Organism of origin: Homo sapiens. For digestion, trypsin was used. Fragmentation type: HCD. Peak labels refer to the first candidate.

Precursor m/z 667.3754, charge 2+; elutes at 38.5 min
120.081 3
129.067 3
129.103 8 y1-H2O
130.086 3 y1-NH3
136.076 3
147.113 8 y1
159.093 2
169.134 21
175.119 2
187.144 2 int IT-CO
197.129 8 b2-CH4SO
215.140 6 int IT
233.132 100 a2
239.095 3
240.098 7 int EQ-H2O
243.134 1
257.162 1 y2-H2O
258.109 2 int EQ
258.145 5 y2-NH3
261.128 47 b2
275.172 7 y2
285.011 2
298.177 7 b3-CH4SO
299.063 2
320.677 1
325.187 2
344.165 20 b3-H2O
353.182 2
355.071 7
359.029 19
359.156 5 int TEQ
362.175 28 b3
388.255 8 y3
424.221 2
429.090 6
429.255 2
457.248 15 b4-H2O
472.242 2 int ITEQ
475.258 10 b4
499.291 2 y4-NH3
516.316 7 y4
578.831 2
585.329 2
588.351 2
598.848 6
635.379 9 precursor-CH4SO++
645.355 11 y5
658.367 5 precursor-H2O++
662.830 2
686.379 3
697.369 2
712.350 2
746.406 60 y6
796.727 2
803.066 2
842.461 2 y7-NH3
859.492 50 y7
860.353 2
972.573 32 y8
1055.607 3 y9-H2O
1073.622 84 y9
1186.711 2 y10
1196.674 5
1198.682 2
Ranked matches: {"M(ox)ITLITEQLQK": "99%"}
Elemental formula: C58H104N14O19S
Monoisotopic mass: 1332.7323 Da
Bond coverage: 10 of 10
Neutral mass: 1332.736 Da